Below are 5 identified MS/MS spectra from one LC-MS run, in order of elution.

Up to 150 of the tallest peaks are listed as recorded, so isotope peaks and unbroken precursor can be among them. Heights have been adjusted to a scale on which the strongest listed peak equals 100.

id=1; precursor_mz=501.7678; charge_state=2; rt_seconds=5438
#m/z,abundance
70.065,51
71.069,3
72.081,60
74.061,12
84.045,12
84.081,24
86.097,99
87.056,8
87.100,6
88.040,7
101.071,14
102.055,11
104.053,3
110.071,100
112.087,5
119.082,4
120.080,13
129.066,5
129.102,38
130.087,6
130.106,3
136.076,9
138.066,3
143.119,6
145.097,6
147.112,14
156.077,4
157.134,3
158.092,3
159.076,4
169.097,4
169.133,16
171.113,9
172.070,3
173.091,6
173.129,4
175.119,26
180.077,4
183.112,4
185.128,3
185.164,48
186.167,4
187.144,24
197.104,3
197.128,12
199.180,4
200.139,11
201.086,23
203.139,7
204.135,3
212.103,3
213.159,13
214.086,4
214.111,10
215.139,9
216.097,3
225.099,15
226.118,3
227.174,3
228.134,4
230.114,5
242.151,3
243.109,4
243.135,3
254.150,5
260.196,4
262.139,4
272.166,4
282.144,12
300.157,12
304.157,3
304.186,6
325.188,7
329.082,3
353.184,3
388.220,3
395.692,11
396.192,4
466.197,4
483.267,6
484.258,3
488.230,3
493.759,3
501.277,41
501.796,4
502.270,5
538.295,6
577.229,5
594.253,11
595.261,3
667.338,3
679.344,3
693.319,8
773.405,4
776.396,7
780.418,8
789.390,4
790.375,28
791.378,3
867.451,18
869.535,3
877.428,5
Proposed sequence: VLPVQC(cm)TGK
Estimated probability: 0.85
Not ruled out: anything else 0.15
Mass error: -0.5 ppm
Cleavages seen: 6 of 8
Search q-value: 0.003
Neutral mass: 1001.521 Da
Peptide ends: one end was not made by the enzyme
Fragment matches:
Imm-L/I	86.10
Imm-V	72.08
Imm-P	70.07
a2	185.16
y1-18	129.10
y7	790.38
Imm-K-17	84.08
Imm-Q	101.07
y1	147.11
b2	213.16
Imm-T	74.06
Imm-Q-17	84.05
y5	594.25
y7^2	395.69
y6	693.32
int. PVQ	325.19
y1-17	130.09
Imm-L/I+i	87.10
y5-17	577.23
y4	466.20
a2+i	186.17
y7^2+i	396.19
y7+i	791.38
y1-18+i	130.11
y5+i	595.26
y2	204.14
Imm-P+i	71.07

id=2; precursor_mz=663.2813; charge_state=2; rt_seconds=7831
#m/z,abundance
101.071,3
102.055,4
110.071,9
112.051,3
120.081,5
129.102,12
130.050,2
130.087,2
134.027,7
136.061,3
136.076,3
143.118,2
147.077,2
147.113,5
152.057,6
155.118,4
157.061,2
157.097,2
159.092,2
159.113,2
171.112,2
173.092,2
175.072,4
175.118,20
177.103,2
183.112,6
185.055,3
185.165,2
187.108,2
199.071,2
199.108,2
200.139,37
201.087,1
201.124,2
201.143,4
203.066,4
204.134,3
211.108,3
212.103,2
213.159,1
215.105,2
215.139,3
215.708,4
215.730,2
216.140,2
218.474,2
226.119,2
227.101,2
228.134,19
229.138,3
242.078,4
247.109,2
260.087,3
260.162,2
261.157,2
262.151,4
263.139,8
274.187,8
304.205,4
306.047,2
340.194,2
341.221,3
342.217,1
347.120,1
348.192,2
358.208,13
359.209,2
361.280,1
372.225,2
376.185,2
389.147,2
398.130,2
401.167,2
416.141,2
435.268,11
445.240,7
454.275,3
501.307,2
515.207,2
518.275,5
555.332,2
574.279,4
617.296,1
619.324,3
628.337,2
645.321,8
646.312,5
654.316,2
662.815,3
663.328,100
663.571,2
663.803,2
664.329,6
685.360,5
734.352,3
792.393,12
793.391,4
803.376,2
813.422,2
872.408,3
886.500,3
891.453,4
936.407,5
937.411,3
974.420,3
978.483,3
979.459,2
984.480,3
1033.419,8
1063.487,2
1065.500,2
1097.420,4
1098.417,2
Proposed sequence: NLC(cm)SDDTPM(ox)VR picked at isotope +1
Estimated probability: 0.99
Not ruled out: none found
Cleavages seen: 7 of 10
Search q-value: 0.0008
Neutral mass: 1324.548 Da (M+1 peak)
Fragment matches:
a2	200.14
y1	175.12
b2	228.13
y2	274.19
y9-64	1033.42
y4	518.28
y8	936.41
y9	1097.42
a2+i	201.14
y8-64	872.41
y5	619.32
y4-64	454.28
b2-17	211.11
y6	734.35
b2+i	229.14
y8+i	937.41
y9+i	1098.42
b3	389.15

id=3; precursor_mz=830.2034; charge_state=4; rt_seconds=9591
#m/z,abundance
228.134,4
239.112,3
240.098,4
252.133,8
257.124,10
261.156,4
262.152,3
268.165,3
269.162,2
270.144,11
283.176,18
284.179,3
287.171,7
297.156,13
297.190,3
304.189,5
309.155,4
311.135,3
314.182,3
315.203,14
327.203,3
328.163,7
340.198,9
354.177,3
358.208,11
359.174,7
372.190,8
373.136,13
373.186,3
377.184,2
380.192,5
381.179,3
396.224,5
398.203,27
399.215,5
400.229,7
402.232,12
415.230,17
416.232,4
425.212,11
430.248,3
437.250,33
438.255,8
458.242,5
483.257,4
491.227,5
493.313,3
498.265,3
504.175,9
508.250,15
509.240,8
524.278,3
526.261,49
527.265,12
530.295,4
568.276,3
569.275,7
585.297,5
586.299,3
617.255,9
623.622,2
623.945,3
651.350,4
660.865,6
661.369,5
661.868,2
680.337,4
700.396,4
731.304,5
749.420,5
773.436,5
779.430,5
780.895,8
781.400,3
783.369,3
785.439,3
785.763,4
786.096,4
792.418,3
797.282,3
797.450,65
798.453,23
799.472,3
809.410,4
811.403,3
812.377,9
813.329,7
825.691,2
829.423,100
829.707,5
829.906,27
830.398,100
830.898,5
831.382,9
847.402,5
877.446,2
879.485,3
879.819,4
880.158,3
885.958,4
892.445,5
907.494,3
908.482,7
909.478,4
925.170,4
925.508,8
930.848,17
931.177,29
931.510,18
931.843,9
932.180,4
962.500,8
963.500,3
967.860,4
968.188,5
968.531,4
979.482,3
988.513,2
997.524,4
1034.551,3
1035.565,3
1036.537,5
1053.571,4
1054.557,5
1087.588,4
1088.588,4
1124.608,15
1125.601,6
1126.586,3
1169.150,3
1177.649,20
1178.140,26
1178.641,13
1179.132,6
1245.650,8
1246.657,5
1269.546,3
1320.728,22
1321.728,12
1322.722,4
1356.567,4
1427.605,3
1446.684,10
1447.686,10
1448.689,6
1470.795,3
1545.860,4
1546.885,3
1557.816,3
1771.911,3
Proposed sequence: TPAQQPGPGKPPTQQVGTPKPVAQQPGLQSPAK picked at isotope +2
Estimated probability: 0.90
Not ruled out: none found
Cleavages seen: 15 of 32
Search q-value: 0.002
Organism: Callithrix jacchus
Neutral mass: 3316.784 Da (M+2 peak)
Fragment matches:
y8	797.45
b5	526.26
int. PGPGK	437.25
y28^3+i	931.18
b4	398.20
y23^2+i	1178.14
y8+i	798.45
y13	1320.73
y23^2	1177.65
int. PGK	283.18
y28^3+2i	931.51
y28^3	930.85
b5-18	508.25
y11	1124.61
y3	315.20
int. PAQ	297.16
y23^2+2i	1178.64
y13+i	1321.73
b5+i	527.27
y4	402.23
int. PAQQ	425.21
b3	270.14
int. QQ	257.12
int. GPGK	340.20
y28^3+3i	931.84
y9	925.51
b3-18	252.13
int. PGPGK+i	438.26
b5-17	509.24
b10	962.50
int. AQQ	328.16
y9-17	908.48
y13^2	660.87
y23^2+3i	1179.13
int. PVAQ	396.22
b4-18	380.19
y10-17	1036.54
y13^2+i	661.37
y8-18	779.43
y15^2	773.44
y5	530.30
y10	1053.57
int. PGPG	309.16
y7	700.40
b7	680.34
int. PGLQS	483.26
y15	1545.86
b18^2	885.96
int. QV	228.13
int. PPTQQV	651.35
b22-18^2	1087.59
y13+2i	1322.72
y26^3+i	879.82
y9-17+i	909.48
b4-17	381.18
int. PVAQQ	524.28
int. PKPVA	493.31
int. PVA	268.17
y10-18	1035.57
y26^3	879.49
a5	498.27
y23^3	785.44
int. PGK+i	284.18
int. TPK	327.20
int. QQP	354.18
b10+i	963.50
y9-18	907.49
y26^3+2i	880.16
y3-18	297.19
b18-17^2	877.45
y13^2+2i	661.87

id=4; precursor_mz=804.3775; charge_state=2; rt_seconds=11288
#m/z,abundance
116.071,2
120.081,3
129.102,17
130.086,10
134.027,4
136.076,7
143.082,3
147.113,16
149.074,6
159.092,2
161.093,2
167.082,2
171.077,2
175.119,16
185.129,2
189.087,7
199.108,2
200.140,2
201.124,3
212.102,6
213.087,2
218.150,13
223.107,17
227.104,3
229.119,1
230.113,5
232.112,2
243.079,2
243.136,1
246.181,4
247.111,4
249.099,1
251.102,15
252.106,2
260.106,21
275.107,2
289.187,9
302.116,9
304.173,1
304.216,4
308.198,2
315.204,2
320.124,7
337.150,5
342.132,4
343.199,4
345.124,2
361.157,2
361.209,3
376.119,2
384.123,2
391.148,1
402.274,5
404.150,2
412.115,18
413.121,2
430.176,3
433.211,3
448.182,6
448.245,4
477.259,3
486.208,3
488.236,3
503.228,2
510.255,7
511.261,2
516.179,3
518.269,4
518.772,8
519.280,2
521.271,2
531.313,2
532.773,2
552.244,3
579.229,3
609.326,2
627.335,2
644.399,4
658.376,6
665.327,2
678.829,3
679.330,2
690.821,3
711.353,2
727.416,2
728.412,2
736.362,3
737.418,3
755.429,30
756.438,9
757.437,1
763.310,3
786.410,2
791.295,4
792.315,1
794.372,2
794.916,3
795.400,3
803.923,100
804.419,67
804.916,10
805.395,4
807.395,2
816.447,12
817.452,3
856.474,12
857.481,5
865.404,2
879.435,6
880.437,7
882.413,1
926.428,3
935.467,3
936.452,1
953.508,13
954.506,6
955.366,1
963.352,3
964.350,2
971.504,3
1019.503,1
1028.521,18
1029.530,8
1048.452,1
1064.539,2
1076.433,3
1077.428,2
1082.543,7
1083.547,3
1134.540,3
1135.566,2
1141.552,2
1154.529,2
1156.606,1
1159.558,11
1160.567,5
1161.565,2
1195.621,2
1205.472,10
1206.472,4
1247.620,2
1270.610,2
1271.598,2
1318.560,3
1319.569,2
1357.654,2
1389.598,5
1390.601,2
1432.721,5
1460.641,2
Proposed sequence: STMQMGDTPPLSDVK picked at isotope +1
Estimated probability: 0.99
Not ruled out: none found
Cleavages seen: 12 of 14
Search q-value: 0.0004
Organism: Callithrix jacchus
Neutral mass: 1606.740 Da (M+1 peak)
Fragment matches:
y7	755.43
y10	1028.52
y1-18	129.10
y1	147.11
y8	856.47
y11	1159.56
y1-17	130.09
b3-18	302.12
y7+i	756.44
y10+i	1029.53
b3	320.12
b2	189.09
int. PPLSD	510.26
b4	448.18
y6	658.38
y8+i	857.48
y11+i	1160.57
y2	246.18
y3-18	343.20
y4	448.25
y9	971.50
b4-18	430.18
y7-18	737.42
y3	361.21
b5	579.23
int. PPLSDV	609.33
int. PPLSD+i	511.26
a2	161.09
b14	1460.64
y11-18	1141.55
y11+2i	1161.57
b2-18	171.08
y12-17	1270.61
int. PPL	308.20
int. MQM	391.15
y7+2i	757.44

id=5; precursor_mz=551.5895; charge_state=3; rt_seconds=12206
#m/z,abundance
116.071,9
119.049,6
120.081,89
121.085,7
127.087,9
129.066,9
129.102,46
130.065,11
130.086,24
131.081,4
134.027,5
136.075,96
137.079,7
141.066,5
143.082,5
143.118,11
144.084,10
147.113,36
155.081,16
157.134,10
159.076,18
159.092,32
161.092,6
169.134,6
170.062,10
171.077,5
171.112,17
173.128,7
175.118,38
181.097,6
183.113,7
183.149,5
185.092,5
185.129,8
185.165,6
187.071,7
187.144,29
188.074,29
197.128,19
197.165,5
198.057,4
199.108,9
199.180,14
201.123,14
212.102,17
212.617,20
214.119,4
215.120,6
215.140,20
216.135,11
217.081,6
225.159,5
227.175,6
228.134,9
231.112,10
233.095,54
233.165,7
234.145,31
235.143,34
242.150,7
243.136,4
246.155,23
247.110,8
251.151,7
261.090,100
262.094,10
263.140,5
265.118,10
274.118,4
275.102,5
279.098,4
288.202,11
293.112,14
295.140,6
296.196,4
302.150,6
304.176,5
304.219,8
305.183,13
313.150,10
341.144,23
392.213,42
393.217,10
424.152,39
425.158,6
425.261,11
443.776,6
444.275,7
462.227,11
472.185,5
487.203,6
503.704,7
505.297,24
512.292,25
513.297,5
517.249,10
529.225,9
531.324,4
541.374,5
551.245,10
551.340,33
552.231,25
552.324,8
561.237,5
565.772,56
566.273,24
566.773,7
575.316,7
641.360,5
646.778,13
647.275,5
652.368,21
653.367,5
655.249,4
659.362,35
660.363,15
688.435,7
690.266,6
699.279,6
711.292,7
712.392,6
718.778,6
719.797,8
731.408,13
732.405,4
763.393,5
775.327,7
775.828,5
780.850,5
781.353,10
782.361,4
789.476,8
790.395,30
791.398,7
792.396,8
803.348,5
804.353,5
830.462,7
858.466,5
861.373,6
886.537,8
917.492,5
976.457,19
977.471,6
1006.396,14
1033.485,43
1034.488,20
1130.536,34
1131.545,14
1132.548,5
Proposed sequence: MEYVPGGEMFSHLR
Estimated probability: 0.99
Not ruled out: none found
Mass error: -1.2 ppm
Cleavages seen: 11 of 13
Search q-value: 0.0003
Neutral mass: 1651.747 Da
Peptide ends: one end was not made by the enzyme
Fragment matches:
b2	261.09
Imm-Y	136.08
Imm-F	120.08
y10^2	565.77
a2	233.10
y9	1033.49
b3	424.15
y1	175.12
y5	659.36
y10	1130.54
y6	790.40
y4	512.29
y10^2+i	566.27
int. PGGE	341.14
y9+i	1034.49
y8	976.46
int. PGG	212.10
y5+i	660.36
y10+i	1131.55
y2	288.20
y3	425.26
y9^2	517.25
b2+i	262.09
y10^2+2i	566.77
Imm-Y+i	137.08
y6+i	791.40
Imm-F+i	121.09
b3+i	425.16
y4+i	513.30
y10+2i	1132.55
int. PGGEM	472.19

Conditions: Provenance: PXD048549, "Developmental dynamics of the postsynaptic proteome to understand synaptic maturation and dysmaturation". Organisms in this study: Callithrix jacchus and Mus musculus. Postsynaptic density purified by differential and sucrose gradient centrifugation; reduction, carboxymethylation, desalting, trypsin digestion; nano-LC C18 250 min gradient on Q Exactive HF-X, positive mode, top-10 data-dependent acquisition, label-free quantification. Experimental condition: health: normal; time: adult; extract: postsynaptic density fraction. The proteins were cleaved with trypsin. Instrument = Q Exactive HF-X; fragmentation = HCD.